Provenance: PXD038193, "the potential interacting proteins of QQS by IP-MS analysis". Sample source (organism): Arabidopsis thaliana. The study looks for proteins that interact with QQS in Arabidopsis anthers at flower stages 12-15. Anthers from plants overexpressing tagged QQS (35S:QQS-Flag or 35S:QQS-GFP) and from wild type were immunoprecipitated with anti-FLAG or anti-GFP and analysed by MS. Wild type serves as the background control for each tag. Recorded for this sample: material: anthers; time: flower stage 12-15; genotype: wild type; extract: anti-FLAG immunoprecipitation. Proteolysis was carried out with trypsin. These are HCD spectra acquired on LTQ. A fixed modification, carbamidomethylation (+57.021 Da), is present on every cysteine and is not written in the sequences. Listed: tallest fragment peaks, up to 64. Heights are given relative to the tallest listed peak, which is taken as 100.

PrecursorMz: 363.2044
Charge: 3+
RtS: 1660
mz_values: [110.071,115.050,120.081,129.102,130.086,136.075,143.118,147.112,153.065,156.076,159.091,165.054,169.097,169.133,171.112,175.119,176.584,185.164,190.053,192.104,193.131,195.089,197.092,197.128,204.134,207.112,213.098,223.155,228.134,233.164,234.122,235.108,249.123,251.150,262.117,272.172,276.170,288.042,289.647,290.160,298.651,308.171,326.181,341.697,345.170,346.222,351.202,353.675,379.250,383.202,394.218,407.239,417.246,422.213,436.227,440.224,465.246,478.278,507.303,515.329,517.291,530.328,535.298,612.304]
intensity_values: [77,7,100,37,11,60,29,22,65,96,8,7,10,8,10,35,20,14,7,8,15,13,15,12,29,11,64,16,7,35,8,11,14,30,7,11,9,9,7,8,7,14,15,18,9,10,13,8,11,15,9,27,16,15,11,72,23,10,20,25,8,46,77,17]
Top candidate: HLGVAGLGGLGH
Est. probability: 99%
Other possibilities: n/a
Modifications: none; Molecular formula: C48H78N16O13; Theoretical neutral mass: 1086.5934 Da; Mass error: -1.9 ppm; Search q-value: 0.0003; Protein match: Probable cinnamyl alcohol dehydrogenase 9 (CAD9, P42734); Species: Arabidopsis thaliana; Measured neutral mass: 1086.591 Da; Cleavage: one end was not made by the enzyme
Interpreted peaks: Imm-H (110.071) | y1+ (156.076) | y4++ (192.104) | y2-H2O+ (195.089) | y2+ (213.098) | a2+ (223.155) | internal-GVA (228.134) | b2+ (251.150) | b3-H2O+ (290.160) | b3+ (308.171) | y3+ (326.181) | y4+ (383.202) | b4+ (407.239) | y5+ (440.224) | b5+ (478.278) | a6+ (507.303) | b6-H2O+ (517.291) | b6+ (535.298)